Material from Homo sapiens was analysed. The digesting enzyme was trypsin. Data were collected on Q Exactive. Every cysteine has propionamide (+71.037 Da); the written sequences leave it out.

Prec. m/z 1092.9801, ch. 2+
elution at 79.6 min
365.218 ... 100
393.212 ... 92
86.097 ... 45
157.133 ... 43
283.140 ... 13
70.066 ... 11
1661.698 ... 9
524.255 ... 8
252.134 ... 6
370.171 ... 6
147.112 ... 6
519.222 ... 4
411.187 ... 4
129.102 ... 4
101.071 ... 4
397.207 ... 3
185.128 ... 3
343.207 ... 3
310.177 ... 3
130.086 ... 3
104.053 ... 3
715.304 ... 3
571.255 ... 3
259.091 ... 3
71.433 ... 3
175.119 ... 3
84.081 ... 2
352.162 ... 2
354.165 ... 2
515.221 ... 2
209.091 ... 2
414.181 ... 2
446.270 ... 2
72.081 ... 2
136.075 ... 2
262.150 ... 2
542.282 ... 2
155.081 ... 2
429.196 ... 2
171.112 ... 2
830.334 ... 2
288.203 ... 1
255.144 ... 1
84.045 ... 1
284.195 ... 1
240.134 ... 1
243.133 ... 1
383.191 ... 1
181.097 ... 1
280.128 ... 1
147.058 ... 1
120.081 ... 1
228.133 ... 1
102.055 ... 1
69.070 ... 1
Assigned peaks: [(147.112, "y1"), (310.177, "y2"), (397.207, "y3"), (571.255, "y4"), (715.304, "y6"), (830.334, "y7"), (1661.698, "y15"), (209.091, "b2"), (280.128, "b3"), (393.212, "b4"), (524.255, "b5"), (129.102, "y1-H2O"), (130.086, "y1-NH3"), (84.045, "a1"), (181.097, "a2"), (252.134, "a3"), (365.218, "a4"), (155.081, "internal PG"), (157.133, "internal AI-CO"), (171.112, "internal GL"), (185.128, "internal AI"), (243.133, "internal LE"), (283.140, "internal PGQ"), (370.171, "internal PGQS"), (414.181, "internal MPGQ"), (70.066, "imm. P"), (84.081, "imm. K-NH3"), (86.097, "imm. L/I"), (101.071, "imm. Q"), (102.055, "imm. E"), (104.053, "imm. M"), (136.075, "imm. Y")]
Match: [Gln->pyro-Glu]-QPAIMPGQSYGLEDGSCSYK (prob. 0.99)
Elemental formula: C94H141N23O33S2
Backbone bonds with an ion: 10 of 19
Protein: Heterogeneous nuclear ribonucleoprotein L (HNRNPL, P14866)
Precursor neutral mass: 2183.946 Da